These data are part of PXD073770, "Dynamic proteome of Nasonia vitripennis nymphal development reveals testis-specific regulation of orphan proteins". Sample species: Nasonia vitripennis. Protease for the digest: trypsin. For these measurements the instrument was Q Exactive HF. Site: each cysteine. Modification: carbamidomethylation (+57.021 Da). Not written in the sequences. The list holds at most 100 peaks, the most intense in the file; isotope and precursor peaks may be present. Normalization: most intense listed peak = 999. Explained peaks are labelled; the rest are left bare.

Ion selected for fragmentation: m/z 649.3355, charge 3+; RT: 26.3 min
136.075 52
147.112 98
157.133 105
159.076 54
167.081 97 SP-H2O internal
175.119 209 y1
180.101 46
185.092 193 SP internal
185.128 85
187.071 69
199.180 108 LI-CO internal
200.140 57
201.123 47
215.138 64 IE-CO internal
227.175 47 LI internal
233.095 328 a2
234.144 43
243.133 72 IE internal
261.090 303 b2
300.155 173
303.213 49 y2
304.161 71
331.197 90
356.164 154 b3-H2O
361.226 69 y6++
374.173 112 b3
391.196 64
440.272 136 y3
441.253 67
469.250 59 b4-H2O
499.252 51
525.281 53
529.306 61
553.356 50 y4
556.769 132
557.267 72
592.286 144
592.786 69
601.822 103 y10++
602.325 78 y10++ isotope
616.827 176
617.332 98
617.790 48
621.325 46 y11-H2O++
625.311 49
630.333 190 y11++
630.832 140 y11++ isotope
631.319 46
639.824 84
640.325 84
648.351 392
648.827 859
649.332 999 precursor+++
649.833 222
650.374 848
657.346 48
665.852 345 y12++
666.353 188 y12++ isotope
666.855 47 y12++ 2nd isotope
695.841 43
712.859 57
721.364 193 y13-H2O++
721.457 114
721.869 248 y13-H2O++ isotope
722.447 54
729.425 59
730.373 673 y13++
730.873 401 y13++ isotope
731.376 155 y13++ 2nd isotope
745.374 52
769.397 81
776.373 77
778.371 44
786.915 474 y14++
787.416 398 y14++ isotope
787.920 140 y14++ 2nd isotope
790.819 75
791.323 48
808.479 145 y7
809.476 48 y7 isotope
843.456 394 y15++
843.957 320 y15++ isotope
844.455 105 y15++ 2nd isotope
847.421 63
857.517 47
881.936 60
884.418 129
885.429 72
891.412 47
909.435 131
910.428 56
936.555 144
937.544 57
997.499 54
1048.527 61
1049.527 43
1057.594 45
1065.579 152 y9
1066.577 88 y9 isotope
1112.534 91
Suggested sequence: EMLIEAGHEQSPAIHKR (99%)
Elemental formula: C83H136N26O26S
Calculated mass: 1944.9840 Da
Mass error: +0.4 ppm
Share of listed intensity explained: 56%
Backbone bonds with an ion: 13 of 16
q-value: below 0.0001
Residues whose order the peaks leave open: E1-M2, E9-Q10, P12-A13
Probable second peptide in the scan: LADIDKM[Oxidation]YPSK, charge 2, m/z 648.83; its peaks: y1 = 147.112; b2 = 185.128; y2 = 234.144; b3 = 300.155; y3 = 331.197; y7 = 884.418; y8 = 997.499; y9 = 1112.534